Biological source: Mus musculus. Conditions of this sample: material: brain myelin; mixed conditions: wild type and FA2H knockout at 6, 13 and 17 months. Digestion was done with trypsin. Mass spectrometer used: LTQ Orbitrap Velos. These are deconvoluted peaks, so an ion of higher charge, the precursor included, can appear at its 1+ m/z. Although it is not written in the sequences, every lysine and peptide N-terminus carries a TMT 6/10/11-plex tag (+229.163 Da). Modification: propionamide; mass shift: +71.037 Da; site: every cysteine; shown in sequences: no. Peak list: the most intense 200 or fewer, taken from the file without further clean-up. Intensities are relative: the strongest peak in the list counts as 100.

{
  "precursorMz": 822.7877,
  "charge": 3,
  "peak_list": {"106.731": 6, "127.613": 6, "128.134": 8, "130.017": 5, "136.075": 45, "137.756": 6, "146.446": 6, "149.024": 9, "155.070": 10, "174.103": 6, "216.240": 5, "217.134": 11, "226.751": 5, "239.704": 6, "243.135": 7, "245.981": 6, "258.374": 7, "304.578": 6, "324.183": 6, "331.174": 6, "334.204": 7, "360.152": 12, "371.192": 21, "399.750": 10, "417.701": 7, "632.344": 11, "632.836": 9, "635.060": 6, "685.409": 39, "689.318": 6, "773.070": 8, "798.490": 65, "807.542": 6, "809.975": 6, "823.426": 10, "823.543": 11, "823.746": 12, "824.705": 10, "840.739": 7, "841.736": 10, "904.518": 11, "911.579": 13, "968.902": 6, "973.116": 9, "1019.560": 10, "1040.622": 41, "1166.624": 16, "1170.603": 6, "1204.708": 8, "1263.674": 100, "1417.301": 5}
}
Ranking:
  VPTTGIIEYPFDLENIIFR (high, 90%)
Modifications: only the fixed ones
Molecular formula: C114[13C]4H181N24[15N]O32
Calculated mass: 2465.3409 Da
Error: +0.1 ppm
Matched intensity: 55%
Backbone bonds with an ion: 8 of 18
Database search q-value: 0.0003
Measured neutral mass: 2465.341 Da
Identified fragments: 904.52 y7, 1019.56 y8, 1166.62 y9, 1263.67 y10, 632.34 y10^2, 685.41 b5, 798.49 b6, 911.58 b7, 1040.62 b8, 243.14 internal IE, 136.08 Y immonium, 128.13 tag reporter